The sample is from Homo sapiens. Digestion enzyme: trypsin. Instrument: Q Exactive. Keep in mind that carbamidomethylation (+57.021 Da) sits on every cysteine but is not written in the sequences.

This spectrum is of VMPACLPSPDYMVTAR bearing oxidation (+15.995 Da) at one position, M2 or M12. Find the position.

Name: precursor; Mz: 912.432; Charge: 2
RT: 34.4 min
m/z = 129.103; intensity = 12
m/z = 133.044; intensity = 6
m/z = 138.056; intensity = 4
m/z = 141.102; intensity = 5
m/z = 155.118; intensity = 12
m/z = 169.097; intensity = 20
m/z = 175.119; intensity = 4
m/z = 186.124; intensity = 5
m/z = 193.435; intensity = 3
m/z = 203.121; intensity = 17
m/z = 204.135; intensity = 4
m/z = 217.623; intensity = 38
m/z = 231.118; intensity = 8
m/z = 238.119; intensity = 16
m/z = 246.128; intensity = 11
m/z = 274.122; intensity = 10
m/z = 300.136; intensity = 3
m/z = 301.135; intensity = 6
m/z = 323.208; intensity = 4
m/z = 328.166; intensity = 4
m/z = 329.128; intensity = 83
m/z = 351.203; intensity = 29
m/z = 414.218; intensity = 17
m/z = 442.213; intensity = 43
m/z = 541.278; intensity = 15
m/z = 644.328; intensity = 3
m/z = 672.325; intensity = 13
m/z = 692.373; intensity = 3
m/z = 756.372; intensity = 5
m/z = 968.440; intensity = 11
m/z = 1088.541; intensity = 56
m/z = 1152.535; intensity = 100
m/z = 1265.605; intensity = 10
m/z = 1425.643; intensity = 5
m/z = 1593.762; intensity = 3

The modification must be on M12, not on M2, to fit b6 at 672.325, y8 at 968.440 and y10 at 1152.535. Localized to M12: VMPACLPSPDYM[Oxidation]VTAR.

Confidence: 99%
Ions assigned: [(1152.535, "y10"), (329.128, "internal-PAC"), (1088.541, "y10-CH4SO"), (442.213, "internal-PACL"), (203.121, "a2"), (672.325, "b6"), (968.440, "y8"), (1265.605, "y11"), (231.118, "b2"), (133.044, "imm C(cam)"), (1425.643, "y12"), (756.372, "y6"), (328.166, "b3"), (175.119, "y1"), (692.373, "y6-CH4SO"), (1593.762, "y14"), (644.328, "a6"), (300.136, "internal-MPA")]